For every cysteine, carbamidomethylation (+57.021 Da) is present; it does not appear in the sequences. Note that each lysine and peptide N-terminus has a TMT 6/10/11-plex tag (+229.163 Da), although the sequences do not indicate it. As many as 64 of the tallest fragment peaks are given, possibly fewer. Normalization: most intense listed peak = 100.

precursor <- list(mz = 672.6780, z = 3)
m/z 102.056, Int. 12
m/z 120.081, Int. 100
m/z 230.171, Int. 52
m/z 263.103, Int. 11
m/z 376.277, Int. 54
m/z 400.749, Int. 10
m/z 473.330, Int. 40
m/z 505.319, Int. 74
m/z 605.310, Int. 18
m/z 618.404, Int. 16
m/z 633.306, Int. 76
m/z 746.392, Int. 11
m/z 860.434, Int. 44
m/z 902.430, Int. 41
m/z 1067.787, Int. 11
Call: DGSGSINFDEFLEK (fairly confident, 90%)
PTMs: only the fixed ones
Elemental formula: C84[13C]8H140N18[15N]2O30
Error: -6.5 ppm
Intensity explained: 82%
Protein: Calcyphosine-like (capsla, Q566U3)
Species: Danio rerio
Order not fixed by the main ion series: D1-S5, F8-F11
Matched peaks: 102.056: Imm-E; 120.081: Imm-F; 230.171: cleaved tag; 263.103: int FD; 376.277: y1; 505.319: y2; 605.310: a5; 618.404: y3; 633.306: b5; 746.392: b6; 860.434: b7

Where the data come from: In terms of species, the sample is from Danio rerio. The sample: material: testis; time: 21 days exposure. Enzyme used for proteolysis: trypsin. Which instrument? Q Exactive.